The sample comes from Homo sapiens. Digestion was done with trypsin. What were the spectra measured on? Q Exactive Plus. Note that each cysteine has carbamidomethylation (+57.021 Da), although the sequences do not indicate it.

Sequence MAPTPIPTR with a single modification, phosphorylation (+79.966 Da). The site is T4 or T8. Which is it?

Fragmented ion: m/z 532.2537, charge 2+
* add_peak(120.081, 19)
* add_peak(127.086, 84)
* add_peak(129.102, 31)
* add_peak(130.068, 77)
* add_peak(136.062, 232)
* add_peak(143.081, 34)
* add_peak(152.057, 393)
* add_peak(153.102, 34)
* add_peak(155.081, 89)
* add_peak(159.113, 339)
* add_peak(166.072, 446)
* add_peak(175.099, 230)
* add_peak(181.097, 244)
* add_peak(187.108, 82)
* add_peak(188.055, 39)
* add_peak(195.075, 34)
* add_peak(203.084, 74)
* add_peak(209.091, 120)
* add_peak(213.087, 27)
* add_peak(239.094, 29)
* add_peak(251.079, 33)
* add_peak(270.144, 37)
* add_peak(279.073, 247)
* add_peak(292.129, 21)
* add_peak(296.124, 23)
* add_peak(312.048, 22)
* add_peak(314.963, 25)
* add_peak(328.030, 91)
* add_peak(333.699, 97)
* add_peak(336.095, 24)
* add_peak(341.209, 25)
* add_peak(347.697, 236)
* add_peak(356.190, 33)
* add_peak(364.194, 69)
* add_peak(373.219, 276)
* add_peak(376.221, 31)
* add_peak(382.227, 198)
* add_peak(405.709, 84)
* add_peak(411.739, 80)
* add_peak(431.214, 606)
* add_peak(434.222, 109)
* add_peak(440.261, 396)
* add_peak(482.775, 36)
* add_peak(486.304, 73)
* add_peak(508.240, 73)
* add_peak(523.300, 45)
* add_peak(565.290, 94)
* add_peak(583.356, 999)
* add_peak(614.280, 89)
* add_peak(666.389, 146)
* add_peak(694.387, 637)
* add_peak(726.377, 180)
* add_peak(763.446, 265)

The assignment to T4 agrees with y3 at 373.219, y4 at 486.304 and y5 at 583.356, while the assignment to T8 does not. With the modification at T4, the peptide reads MAPT(ph)PIPTR.

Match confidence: 0.99
Assigned peaks: b2 = 203.084 | y6-H3PO4²⁺ = 333.699 | y3-NH3 = 356.190 | y3 = 373.219 | y7-H3PO4²⁺ = 382.227 | y7²⁺ = 431.214 | y4 = 486.304 | y5 = 583.356 | y6-H3PO4 = 666.389 | y7-H3PO4 = 763.446